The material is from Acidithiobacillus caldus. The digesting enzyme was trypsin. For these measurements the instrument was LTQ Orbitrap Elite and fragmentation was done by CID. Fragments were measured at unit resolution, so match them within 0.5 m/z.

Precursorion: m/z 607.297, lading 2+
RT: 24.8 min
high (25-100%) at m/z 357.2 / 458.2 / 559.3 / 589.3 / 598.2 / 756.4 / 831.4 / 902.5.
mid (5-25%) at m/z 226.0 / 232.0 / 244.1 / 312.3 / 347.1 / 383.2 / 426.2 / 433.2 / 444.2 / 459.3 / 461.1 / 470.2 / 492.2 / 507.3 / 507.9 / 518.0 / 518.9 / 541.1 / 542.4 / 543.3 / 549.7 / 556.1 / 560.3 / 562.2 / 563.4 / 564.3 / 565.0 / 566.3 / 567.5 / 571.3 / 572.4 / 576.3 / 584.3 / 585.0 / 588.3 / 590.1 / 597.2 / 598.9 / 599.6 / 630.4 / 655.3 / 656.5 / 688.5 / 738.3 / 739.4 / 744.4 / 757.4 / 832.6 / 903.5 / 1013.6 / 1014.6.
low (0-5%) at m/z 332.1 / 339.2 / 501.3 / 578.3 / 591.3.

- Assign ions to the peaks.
  598.2 parent-H2O++, 458.2 y4, 831.4 y8, 559.3 y5, 902.5 y9, 756.4 b8, 655.3 b7, 383.2 b4, 744.4 y7, 312.3 b3, 584.3 b6, 630.4 y6, 739.4 b8-NH3, 470.2 b5, 757.4 b8 isotope, 903.5 y9 isotope, 232.0 y2, 738.3 b8-H2O, 560.3 y5 isotope, 656.5 b7 isotope, 459.3 y4 isotope, 501.3 y10++

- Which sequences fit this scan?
  DPVASNATPEGR 99%